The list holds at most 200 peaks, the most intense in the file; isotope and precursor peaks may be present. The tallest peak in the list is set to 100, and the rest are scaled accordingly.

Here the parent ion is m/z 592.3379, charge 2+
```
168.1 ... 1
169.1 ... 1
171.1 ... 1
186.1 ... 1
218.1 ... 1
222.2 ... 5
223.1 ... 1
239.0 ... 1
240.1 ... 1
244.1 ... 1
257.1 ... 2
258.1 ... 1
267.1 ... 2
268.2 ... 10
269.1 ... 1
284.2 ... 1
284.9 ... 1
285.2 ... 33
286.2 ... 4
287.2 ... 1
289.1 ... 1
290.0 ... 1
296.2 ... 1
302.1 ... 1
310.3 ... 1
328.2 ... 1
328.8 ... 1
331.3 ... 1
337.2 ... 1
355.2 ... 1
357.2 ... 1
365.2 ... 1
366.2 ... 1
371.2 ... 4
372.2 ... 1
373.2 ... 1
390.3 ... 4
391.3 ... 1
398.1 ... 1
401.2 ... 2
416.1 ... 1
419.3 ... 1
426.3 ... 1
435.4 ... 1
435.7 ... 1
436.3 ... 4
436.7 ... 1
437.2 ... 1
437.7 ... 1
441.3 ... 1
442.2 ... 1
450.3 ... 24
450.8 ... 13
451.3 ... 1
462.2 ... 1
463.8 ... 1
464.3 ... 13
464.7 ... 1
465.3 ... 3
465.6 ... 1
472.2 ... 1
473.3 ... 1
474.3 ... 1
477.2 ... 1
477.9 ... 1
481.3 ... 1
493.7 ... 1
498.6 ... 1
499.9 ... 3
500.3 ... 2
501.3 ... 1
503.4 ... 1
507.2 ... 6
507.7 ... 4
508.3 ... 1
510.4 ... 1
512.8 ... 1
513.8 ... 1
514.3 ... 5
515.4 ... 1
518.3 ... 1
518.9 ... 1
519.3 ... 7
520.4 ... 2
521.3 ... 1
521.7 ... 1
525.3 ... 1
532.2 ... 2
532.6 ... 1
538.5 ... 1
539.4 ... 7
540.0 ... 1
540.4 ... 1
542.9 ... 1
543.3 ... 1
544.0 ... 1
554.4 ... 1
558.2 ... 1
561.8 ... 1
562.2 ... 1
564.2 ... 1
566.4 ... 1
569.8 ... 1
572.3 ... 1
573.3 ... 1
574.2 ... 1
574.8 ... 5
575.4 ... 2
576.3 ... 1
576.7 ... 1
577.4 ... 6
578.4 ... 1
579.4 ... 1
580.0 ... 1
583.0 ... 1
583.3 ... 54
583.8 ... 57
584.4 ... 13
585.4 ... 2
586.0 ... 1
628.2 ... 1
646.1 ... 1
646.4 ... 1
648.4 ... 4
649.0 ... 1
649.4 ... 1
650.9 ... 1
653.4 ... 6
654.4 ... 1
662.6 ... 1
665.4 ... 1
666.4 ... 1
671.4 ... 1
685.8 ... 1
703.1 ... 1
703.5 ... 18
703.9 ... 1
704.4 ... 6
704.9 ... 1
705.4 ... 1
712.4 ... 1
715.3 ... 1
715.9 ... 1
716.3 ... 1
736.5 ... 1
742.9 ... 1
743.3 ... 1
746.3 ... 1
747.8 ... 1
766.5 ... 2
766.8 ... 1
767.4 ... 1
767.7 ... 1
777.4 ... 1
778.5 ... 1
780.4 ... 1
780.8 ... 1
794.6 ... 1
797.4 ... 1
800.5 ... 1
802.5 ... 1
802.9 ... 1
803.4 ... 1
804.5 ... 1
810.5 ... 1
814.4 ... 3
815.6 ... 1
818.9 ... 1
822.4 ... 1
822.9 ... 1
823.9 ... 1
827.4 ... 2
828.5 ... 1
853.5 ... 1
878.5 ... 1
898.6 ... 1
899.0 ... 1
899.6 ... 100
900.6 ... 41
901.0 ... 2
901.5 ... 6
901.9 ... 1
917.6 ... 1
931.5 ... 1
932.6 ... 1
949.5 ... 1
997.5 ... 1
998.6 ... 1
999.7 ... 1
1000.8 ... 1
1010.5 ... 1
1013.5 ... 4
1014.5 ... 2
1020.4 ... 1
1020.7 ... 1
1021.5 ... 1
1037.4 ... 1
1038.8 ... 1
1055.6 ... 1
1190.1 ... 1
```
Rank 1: QGVPVLAETAAK
Certainty: 0.99
Modified residues: none
Elemental formula: C52H90N14O17
Error: +0.3 ppm
Explained intensity: 57%
Bonds covered: 5 of 11
From protein: Transketolase (Blon_1096, B7GQV6)
Neutral mass: 1182.661 Da
Order not shown by the fragments: Q1-G2, P4-V5, L6-A7, T9-K12
Annotation: 257.1 (a3), 268.2 (b3-NH3), 285.2 (b3), 390.3 (y4), 391.3 (y4 M+1), 450.3 (y9++), 464.3 (b5-NH3), 499.9 (y10++), 519.3 (y5), 520.4 (y5 M+1), 577.4 (b6-NH3), 578.4 (b6-NH3 M+1), 583.3 (precursor-H2O++), 648.4 (b7-NH3), 703.5 (y7), 899.6 (y9), 900.6 (y9 M+1)

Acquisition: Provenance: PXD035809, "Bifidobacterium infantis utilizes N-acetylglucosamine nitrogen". Species listed for the study: Bifidobacterium longum subsp. infantis and Bifidobacterium longum subsp. infantis ATCC 15697 = JCM 1222 = DSM 20088. The sample: strain: ATCC 15697 (UMA 272); material: cells; medium: modified MRS with L-cysteine 0.03% only; time: mid-exponential phase. The proteins were cleaved with trypsin. The data come from Orbitrap Fusion. Expect fragment mass errors of up to 0.5 m/z.